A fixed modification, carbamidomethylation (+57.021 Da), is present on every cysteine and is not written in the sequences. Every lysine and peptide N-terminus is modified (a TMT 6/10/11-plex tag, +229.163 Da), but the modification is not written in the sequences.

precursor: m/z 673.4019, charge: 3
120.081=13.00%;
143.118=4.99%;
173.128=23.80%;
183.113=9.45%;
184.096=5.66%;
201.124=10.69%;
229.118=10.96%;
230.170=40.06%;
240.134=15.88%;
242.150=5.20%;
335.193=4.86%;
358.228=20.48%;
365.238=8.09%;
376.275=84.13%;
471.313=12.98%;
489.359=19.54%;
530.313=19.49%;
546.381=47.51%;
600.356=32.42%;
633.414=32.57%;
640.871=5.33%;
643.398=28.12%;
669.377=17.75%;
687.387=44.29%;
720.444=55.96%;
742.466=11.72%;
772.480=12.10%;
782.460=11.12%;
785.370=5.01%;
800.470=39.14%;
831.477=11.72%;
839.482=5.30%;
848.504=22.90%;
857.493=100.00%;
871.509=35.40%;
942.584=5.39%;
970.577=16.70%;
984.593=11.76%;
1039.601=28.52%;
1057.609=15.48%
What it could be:
1. QLESLGISLQSSGIK (99%)
Modified residues: only the fixed ones; Calculated mass: 2017.1825 Da; Explained intensity: 80%; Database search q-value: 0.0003; Source protein: Kinesin-like protein KIF13B (KIF13B, Q9NQT8); Position in protein: 428-442; Protein's organism: Homo sapiens; Observed mass: 2017.184 Da; Stretches of unproven order: none
Fragment matches: y1 = 376.28, y2 = 489.36, y3 = 546.38, y4 = 633.41, y5 = 720.44, y6 = 848.50, b1 = 358.23, b2 = 471.31, b3 = 600.36, b4 = 687.39, b5 = 800.47, b6 = 857.49, b7 = 970.58, b8 = 1057.61, y6-NH3 = 831.48, b4-H2O = 669.38, b5-H2O = 782.46, b6-H2O = 839.48, b8-H2O = 1039.60, a5 = 772.48, a7 = 942.58, internal-SL-CO = 173.13, internal-SL-H2O = 183.11, internal-SL = 201.12, internal-LQ = 242.15, whole tag = 230.17

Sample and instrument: The biological material was derived from Homo sapiens. Recorded for this sample: material: lung tissue; clinical group: never-smoker lung adenocarcinoma without EGFR or ALK alteration; extract: tryptic peptides, high-pH reversed-phase fraction, global proteome; fraction: 12. The digestion used trypsin. The instrument was Q Exactive, and the fragmentation method was HCD.